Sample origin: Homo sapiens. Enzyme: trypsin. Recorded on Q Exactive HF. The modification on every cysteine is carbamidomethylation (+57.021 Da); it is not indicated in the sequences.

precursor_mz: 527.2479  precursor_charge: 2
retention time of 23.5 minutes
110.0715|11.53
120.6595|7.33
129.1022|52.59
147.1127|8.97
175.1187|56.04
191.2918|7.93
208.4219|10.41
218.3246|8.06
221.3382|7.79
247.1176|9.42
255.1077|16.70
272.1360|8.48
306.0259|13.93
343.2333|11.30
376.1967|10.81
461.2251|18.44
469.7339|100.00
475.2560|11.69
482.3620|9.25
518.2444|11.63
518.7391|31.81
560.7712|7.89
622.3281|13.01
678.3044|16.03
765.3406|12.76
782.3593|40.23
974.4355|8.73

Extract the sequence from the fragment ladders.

Neutral precursor mass: 1052.481 Da, from m/z 527.2479 at charge 2+.

In the y series, reading runs from the C-terminus and begins at water plus a proton (19.018):
y1 175.1187: +156.1009 = R
y3 376.1967: +201.0780 = a mass that would fit N + S
y4 475.2560: +99.0593 = V
y5 622.3281: +147.0721 = F
y6 782.3593: +160.0312 = C(+57.02)
The gap from the last y ion to the whole peptide (MH+) is 271.13, which corresponds to a mass that would fit D + R

b series, N-terminal residue first, counted from a proton (1.007):
b2 272.1360: +271.1287 = a mass that would fit D + R
b? 678.3044: +406.1684 = residues left unassigned
b? 765.3406: +87.0362 = S
From the last b ion to the whole peptide (MH+ - H2O): 270.14 = a mass that would fit N + R

b 765.3406 plus y 175.1187 differs from the neutral mass plus two protons by 114.04 = N

What the steps support is [271.1287]CFVSNR; they leave the rest open.

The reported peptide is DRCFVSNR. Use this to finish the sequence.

271.1287 Da is DR, whose residues add up to 271.128.
Whole peptide: calculated 1052.482 Da, measured 1052.481.

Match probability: 99%
Ion assignments: 175.1187 y1, 255.1077 b2-NH3, 272.1360 b2, 376.1967 y3, 461.2251 y7-NH3²⁺, 469.7339 y7²⁺, 475.2560 y4, 518.2444 precursor-H2O²⁺, 518.7391 precursor-NH3²⁺, 622.3281 y5, 678.3044 b5, 765.3406 b6, 782.3593 y6